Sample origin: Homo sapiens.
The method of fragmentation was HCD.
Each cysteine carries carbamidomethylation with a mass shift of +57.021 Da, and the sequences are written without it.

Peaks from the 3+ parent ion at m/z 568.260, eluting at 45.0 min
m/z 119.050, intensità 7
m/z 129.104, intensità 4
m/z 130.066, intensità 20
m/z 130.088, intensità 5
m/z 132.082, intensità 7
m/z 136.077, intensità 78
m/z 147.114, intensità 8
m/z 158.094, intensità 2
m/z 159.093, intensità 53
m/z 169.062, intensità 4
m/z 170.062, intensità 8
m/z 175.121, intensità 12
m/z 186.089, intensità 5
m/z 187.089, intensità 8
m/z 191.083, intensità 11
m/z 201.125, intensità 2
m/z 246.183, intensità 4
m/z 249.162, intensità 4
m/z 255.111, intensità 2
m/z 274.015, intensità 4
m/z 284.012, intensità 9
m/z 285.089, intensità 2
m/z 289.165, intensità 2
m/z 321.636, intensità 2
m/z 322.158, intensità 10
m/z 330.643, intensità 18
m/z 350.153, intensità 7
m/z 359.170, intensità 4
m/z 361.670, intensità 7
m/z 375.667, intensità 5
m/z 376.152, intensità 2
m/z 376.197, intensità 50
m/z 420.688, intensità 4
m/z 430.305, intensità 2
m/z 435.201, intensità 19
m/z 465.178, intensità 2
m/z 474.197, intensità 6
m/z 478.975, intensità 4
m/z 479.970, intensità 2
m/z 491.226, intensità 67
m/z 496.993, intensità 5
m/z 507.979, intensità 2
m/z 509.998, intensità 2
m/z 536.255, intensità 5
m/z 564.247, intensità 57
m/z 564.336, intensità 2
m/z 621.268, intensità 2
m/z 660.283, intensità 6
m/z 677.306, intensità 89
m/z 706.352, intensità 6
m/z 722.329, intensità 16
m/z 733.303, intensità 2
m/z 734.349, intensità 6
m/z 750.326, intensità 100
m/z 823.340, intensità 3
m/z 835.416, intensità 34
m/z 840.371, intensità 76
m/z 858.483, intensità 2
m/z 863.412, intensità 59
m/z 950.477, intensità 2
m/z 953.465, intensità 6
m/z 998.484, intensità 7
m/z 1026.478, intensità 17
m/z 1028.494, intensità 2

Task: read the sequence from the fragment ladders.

Precursor record: m/z 568.260 | charge 3+ | neutral mass 1701.758 Da.

The y series goes from the C-terminus, and its starting value is water plus a proton (19.018):
y1 175.121: +156.103 = R
y2 289.165: +114.044 = N
y3 376.197: +87.032 = S
y4 491.226: +115.029 = D
y5 677.306: +186.080 = W
y6 840.371: +163.065 = Y
y7 953.465: +113.094 = L/I
Gap between the last y ion and the whole peptide (MH+): 749.30 = residues not identified by this step

b series, reading in from the N-terminus, initial value a proton (1.007):
b? 435.201: +434.194 = residues not identified by this step
b? 564.247: +129.046 = E
b? 750.326: +186.079 = W
b? 863.412: +113.086 = L/I
b? 1026.478: +163.066 = Y

Combined: [434.194 Da]EWLYWDSNR. These steps give only the mass of each gap. Any L could be I.

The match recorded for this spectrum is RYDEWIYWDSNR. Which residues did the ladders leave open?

434.194 Da is RYD, whose residues add up to 434.191.
Peptide mass: 1701.754 Da (calculated).

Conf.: 0.99
Matched peaks: y1 at 175.12, y2 at 289.17, y3 at 376.20, y4 at 491.23, y5 at 677.31, y6 at 840.37, y6²⁺ at 420.69, y7 at 953.47, b3 at 435.20, b4 at 564.25, b5 at 750.33, b5²⁺ at 375.67, b6 at 863.41, b7 at 1026.48, y1-NH3 at 158.09, y3-NH3 at 359.17, y4-NH3 at 474.20, y5-NH3 at 660.28, y5-NH3²⁺ at 330.64, y6-NH3 at 823.34, b5-NH3 at 733.30, a4 at 536.26, a5 at 722.33, a6 at 835.42, a7 at 998.48, int YW-CO at 322.16, int YW at 350.15, int YWD at 465.18, imm(Y) at 136.08, imm(W) at 159.09